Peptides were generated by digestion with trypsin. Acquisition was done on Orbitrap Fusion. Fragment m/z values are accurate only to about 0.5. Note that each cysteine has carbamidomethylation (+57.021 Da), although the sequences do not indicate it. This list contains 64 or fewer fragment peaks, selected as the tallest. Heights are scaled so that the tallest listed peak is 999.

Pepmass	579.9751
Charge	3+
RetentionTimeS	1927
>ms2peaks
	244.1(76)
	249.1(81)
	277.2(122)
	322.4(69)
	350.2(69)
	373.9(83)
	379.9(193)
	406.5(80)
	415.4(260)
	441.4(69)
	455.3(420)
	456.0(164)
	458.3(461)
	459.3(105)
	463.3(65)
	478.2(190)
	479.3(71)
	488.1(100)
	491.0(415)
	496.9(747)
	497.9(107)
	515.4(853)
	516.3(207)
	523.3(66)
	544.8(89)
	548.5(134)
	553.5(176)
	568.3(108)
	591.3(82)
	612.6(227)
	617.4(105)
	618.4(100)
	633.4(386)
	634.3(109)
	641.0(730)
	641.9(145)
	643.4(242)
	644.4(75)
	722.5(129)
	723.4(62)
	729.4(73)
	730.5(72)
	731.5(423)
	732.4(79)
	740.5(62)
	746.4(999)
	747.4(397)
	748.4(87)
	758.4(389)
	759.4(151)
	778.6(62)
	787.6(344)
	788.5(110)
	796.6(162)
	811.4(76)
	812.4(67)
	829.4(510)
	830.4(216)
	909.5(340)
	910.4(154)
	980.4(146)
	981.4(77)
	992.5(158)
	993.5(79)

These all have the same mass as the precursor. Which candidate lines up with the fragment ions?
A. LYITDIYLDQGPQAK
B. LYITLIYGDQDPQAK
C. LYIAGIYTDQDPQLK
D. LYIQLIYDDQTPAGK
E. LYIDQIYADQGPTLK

Answer: E

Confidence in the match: 0.99
Peak annotations:
  249.1 a2+
  277.2 b2+
  322.4 y6++
  373.9 b6++
  379.9 y7++
  415.4 y8++
  441.4 y4-NH3+
  455.3 b7++
  458.3 y4+
  459.3 y4+ 13C
  491.0 b8++
  496.9 y9++
  515.4 y5+
  516.3 y5+ 13C
  548.5 b9++
  553.5 y10++
  612.6 b10++
  617.4 y11++
  633.4 b5+
  634.3 b5+ 13C
  641.0 b11++
  643.4 y6+
  644.4 y6+ 13C
  722.5 y13-H2O++
  729.4 b6-NH3+
  731.5 y13++
  746.4 b6+
  747.4 b6+ 13C
  758.4 y7+
  759.4 y7+ 13C
  787.6 b14-H2O++
  796.6 b14++
  811.4 y8-H2O+
  829.4 y8+
  830.4 y8+ 13C
  909.5 b7+
  910.4 b7+ 13C
  980.4 b8+
  981.4 b8+ 13C
  992.5 y9+
  993.5 y9+ 13C